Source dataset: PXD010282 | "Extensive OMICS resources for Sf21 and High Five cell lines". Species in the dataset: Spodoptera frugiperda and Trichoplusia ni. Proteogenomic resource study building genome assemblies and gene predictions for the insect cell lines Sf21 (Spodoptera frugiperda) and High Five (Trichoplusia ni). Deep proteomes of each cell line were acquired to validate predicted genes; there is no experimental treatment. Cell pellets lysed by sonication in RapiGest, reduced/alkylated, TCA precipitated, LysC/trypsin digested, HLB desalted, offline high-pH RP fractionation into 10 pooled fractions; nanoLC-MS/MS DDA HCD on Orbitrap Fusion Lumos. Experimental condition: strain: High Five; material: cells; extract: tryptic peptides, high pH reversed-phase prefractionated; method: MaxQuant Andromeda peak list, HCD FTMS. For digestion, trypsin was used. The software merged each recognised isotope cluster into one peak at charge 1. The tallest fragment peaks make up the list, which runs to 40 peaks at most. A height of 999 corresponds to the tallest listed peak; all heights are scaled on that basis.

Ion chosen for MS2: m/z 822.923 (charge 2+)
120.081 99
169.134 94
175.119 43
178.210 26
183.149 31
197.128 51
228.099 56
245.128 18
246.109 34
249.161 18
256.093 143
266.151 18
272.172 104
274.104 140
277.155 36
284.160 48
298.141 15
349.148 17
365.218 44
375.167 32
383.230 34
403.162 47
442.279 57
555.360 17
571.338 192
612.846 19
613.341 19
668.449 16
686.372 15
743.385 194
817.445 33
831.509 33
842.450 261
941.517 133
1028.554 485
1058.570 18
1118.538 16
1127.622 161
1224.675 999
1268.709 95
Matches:
#1 DGTFPVSVVGDWIPR (near certain, 99%)
Modifications: none
Monoisotopic mass: 1643.8308 Da
Bonds covered: 11 of 14
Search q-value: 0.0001
Precursor neutral mass: 1643.831 Da
Residues the ladder does not order: D1-T3, W12-I13
Peak annotations: {"120.081": "imm. F", "169.134": "int. PV-CO", "175.119": "y1", "197.128": "int. PV", "245.128": "int. FP", "246.109": "a3", "256.093": "b3-H2O", "266.151": "int. PVS-H2O", "272.172": "y2", "274.104": "b3", "284.160": "int. PVS", "383.230": "int. PVSV", "403.162": "b4-H2O", "571.338": "y4", "612.846": "y11^2", "686.372": "y5", "743.385": "y6", "842.450": "y7", "941.517": "y8", "1028.554": "y9", "1127.622": "y10", "1224.675": "y11"}